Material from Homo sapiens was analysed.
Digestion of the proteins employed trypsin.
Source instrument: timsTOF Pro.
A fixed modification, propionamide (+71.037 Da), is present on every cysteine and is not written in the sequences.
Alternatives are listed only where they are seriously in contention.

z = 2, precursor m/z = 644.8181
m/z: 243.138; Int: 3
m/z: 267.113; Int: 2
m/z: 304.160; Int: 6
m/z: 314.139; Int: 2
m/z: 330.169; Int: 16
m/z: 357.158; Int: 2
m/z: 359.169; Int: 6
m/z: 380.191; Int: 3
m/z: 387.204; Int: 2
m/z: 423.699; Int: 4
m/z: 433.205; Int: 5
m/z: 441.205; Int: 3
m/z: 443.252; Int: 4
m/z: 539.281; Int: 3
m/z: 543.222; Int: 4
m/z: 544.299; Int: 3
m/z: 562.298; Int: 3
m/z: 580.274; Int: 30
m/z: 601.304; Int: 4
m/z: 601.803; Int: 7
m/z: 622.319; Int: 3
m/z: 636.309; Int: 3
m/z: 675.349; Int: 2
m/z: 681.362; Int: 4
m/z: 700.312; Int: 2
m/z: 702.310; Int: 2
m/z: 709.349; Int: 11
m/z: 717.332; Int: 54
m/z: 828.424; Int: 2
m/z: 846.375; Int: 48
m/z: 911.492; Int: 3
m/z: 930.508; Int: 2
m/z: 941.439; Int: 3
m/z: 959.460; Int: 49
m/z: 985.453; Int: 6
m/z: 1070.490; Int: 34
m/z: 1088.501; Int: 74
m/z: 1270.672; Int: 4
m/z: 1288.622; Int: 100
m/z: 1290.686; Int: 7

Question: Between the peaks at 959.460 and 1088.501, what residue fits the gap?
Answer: For a gap of 129.041, the match is glutamate (E), with residue mass 129.043.

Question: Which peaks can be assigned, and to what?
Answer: 304.16 y2 | 433.21 y3 | 580.27 y4 | 717.33 y5 | 359.17 y5++ | 846.38 y6 | 959.46 y7 | 1088.50 y8 | 601.30 y9++ | 330.17 b3 | 443.25 b4 | 709.35 b6 | 985.45 b8 | 700.31 y5-NH3 | 941.44 y7-H2O | 1070.49 y8-H2O | 681.36 a6 | 636.31 precursor-NH3++ | 1288.62 precursor | 380.19 internal-LEH | 543.22 internal-EHFE

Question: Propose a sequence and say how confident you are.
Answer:
1. SIELEHFEER, 99%

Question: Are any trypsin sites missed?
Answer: None present.

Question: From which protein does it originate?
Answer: Serine/threonine-protein kinase DCLK2 (DCLK2, Q8N568), residues 6 to 15.

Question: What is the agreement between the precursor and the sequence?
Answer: Theory gives m/z 644.8120; the error is then +9.4 ppm.